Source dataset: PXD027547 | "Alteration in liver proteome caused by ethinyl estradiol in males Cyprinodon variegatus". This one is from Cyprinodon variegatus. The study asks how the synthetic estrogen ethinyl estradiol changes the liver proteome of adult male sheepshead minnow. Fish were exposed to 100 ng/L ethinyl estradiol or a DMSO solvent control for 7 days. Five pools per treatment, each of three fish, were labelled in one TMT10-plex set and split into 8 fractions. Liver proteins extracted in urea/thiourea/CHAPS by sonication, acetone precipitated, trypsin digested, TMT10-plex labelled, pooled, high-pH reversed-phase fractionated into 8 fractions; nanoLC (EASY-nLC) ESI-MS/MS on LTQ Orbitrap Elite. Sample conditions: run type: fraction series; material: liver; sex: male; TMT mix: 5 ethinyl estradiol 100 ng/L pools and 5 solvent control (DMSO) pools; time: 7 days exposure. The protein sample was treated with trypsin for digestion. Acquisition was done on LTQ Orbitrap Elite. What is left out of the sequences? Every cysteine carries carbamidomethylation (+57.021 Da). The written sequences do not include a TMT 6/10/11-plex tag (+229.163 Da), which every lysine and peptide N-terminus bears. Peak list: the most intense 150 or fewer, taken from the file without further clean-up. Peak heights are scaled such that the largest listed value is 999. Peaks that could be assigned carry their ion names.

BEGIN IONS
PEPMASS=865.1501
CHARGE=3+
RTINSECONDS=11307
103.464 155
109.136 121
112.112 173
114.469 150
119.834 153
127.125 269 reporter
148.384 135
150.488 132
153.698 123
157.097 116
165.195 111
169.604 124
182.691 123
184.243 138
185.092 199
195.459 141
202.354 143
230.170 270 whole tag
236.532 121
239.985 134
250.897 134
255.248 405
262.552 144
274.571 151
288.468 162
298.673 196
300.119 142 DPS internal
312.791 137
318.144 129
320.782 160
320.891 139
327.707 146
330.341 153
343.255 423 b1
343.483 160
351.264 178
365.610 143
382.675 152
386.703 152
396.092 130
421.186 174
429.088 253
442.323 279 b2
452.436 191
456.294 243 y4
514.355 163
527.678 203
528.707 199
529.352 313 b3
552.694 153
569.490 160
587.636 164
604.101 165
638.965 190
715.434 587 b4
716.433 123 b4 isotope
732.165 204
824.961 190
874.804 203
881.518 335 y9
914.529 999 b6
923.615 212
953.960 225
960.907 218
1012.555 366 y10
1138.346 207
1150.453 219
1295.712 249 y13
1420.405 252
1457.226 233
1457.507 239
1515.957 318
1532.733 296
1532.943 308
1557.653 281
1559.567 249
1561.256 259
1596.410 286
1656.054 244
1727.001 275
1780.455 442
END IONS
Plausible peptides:
1. IVSWAQVGLDPSVMGTGPIPAIR [probable]
Molecular formula: C115[13C]4H194N29[15N]O32S | Calculated mass: 2592.4301 Da | Error: -0.6 ppm | Matched intensity: 26% | Cleavages seen: 9 of 22 | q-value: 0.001 | Residues the ladder does not order: A5-Q6, V7-D10, P11-V13, G15-I19, P20-R23